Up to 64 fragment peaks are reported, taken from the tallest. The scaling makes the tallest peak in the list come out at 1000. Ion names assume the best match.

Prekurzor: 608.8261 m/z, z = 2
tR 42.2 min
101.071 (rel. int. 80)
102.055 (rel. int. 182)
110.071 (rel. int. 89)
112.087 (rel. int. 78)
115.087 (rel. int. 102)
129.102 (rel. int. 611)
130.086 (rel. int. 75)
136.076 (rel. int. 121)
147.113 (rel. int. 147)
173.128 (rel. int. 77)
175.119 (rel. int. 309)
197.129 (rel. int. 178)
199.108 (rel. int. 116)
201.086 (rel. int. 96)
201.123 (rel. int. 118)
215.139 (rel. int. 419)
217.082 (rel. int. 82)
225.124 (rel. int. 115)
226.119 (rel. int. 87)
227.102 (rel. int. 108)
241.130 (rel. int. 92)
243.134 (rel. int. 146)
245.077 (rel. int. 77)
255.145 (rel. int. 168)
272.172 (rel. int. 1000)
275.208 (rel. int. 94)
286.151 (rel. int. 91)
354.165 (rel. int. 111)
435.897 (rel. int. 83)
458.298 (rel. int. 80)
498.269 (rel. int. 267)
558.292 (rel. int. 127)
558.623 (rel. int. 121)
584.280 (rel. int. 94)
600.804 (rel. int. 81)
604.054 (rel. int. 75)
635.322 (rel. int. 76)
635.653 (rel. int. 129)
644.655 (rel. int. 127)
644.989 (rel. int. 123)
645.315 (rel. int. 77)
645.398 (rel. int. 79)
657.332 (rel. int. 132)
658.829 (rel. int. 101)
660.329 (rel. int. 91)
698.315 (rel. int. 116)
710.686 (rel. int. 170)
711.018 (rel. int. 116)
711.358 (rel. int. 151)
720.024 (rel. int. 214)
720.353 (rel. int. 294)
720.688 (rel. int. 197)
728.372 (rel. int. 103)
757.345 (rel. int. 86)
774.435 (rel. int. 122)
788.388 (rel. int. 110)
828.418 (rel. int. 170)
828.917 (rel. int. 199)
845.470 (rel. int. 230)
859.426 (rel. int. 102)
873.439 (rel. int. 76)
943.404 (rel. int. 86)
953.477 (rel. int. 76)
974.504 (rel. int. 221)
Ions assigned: [(101.071, "imm. Q"), (102.055, "a1"), (129.102, "y1-H2O"), (130.086, "y1-NH3"), (147.113, "y1"), (215.139, "a2"), (225.124, "b2-H2O"), (243.134, "b2"), (275.208, "y2"), (354.165, "b3-H2O"), (645.398, "y5"), (774.435, "y6"), (845.470, "y7")]
First choice: ELEAELQEKK
Estimated probability: 99%
Formula: C52H89N13O20
Matched intensity: 25%
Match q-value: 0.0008

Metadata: The sample under study is from Dreissena rostriformis bugensis. Recorded for this sample: material: digestive gland. Peptides were generated by digestion with trypsin. Instrument for these spectra: Q Exactive HF-X.